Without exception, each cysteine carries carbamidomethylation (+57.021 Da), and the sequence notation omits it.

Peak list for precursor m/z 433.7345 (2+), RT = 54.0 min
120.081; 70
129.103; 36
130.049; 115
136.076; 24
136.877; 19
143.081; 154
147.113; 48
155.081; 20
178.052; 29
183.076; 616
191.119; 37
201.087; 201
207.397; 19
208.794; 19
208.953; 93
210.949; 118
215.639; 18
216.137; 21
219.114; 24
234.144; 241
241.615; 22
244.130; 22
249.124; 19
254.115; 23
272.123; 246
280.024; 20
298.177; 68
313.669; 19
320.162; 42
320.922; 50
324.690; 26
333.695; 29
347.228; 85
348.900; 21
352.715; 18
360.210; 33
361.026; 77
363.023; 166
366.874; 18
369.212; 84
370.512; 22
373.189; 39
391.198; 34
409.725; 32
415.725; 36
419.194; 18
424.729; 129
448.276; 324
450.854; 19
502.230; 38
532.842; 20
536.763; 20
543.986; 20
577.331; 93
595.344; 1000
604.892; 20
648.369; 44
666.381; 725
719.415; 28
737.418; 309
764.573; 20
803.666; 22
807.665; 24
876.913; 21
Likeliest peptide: [+42.0106]-SAAFTISK (secure)
Modifications: acetylation on the N-terminus
Formula: C39H63N9O13
Calculated mass: 865.4545 Da
Precursor error: -0.1 ppm
Bonds covered: 7 of 7
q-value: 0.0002
From protein: Small ribosomal subunit protein uS3 (rps3, O60128)
Species: Schizosaccharomyces pombe
Assigned peaks: y1 = 147.113; y2 = 234.144; y3 = 347.228; y4 = 448.276; y5 = 595.344; y5^2+ = 298.177; y6 = 666.381; y6^2+ = 333.695; y7 = 737.418; y7^2+ = 369.212; b1 = 130.049; b2 = 201.087; b3 = 272.123; b4 = 419.194; y1-H2O = 129.103; y2-H2O = 216.137; y4-H2O^2+ = 215.639; y5-H2O = 577.331; y6-H2O = 648.369; y6-H2O^2+ = 324.690; y7-H2O^2+ = 360.210; b2-H2O = 183.076; b3-H2O = 254.115; b5-H2O = 502.230; a3 = 244.130; a4 = 391.198; prec-H2O^2+ = 424.729; AA internal = 143.081; AF-CO internal = 191.119; AF internal = 219.114; FT internal = 249.124; AFT internal = 320.162; imm. F = 120.081

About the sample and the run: The specimen is from Schizosaccharomyces pombe. Tandem affinity purification of Cwf28-TAP complexes; DTT reduction, iodoacetamide alkylation, overnight trypsin digestion, C18 microtip cleanup; nanoLC C18 60-min gradient on Orbitrap Elite, DDA Top15 HCD; technical duplicates; MaxQuant iBAQ. Conditions of this sample: strain: h- cwf28-TAP::KanMX4; genotype: Cwf28 C-terminally TAP-tagged; material: tandem affinity purification eluate from cells; treatment: bait: Cwf28-TAP; medium: YE + 5S, 32 °C; extract: tandem affinity purification, tryptic digest. Protein digestion was performed with trypsin. How were the spectra acquired? On LTQ Orbitrap Elite, using HCD.